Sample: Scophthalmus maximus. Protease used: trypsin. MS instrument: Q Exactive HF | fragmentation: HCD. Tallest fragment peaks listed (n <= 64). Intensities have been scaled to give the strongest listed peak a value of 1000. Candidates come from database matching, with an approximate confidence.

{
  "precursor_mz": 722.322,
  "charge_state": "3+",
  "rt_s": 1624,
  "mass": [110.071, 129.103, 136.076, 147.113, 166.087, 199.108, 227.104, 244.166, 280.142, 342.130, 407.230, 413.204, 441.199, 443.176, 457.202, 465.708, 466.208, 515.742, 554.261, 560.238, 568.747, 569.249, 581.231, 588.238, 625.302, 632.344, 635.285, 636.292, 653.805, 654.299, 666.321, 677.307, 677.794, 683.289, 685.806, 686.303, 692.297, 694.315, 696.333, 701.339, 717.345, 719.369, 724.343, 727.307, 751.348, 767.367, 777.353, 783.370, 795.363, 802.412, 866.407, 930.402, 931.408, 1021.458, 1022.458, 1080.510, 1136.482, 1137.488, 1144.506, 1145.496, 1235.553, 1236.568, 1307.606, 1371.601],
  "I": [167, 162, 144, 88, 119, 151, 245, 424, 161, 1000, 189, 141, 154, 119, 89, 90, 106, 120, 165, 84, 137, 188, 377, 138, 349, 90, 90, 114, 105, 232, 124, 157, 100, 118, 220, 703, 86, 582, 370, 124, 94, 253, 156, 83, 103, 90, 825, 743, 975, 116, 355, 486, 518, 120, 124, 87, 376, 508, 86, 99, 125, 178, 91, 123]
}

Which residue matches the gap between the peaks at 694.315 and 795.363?
Peak-to-peak difference 101.048; matches threonine (T), residue mass 101.048.

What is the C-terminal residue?
Lysine, i.e. K.

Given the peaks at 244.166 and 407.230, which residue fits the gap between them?
It works out to 163.064, which fits tyrosine (Y) (residue mass 163.063).

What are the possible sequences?
AAHGDEITPEDVM(+15.99)SAAM(+15.99)YPK, secure

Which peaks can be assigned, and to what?
y1 at 147.113, y2 at 244.166, y3 at 407.230, y4 at 554.261, y5 at 625.302, y6 at 696.333, y7 at 783.370, y8 at 930.402, y8²⁺ at 465.708, y10 at 1144.506, y12²⁺ at 685.806, b3 at 280.142, b6 at 581.231, b7 at 694.315, b8 at 795.363, b10 at 1021.458, b11 at 1136.482, b11²⁺ at 568.747, b12 at 1235.553, y1-H2O at 129.103, y6-CH4SO at 632.344, y7-CH4SO at 719.369, y8-CH4SO at 866.407, y10-CH4SO at 1080.510, y12-CH4SO²⁺ at 653.805, b8-H2O at 777.353, a7 at 666.321, a8 at 767.367, internal TP at 199.108, internal PE at 227.104, internal PED at 342.130, internal PEDV at 441.199, internal TPED at 443.176, Imm-H at 110.071, Imm-Y at 136.076, y8²⁺ isotope at 466.208, b11²⁺ isotope at 569.249, y8 isotope at 931.408, b10 isotope at 1022.458, b11 isotope at 1137.488